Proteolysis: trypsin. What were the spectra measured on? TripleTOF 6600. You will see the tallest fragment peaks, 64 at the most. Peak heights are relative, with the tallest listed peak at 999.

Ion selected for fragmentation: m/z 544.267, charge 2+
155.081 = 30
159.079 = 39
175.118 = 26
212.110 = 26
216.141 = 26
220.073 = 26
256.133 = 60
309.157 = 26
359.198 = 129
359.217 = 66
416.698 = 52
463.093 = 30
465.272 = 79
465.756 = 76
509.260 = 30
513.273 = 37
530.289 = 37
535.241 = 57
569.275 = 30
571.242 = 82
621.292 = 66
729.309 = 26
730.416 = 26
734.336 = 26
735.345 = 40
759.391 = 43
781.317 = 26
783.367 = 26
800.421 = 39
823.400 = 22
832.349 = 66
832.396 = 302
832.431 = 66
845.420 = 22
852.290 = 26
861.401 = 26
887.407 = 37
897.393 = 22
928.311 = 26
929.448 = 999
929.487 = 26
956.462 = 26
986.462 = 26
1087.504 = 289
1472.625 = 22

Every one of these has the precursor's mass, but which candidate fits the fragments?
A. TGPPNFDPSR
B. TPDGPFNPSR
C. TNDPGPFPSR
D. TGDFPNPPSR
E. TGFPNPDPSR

Result: A, TGPPNFDPSR.

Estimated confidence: very likely
Matched peaks: 155.081 [GP internal], 159.079 [b2], 175.118 [y1], 256.133 [b3], 359.198 [y3], 416.698 [y7++], 621.292 [y5], 729.309 [b7], 735.345 [y6], 832.396 [y7], 929.448 [y8], 986.462 [y9], 1087.504 [p]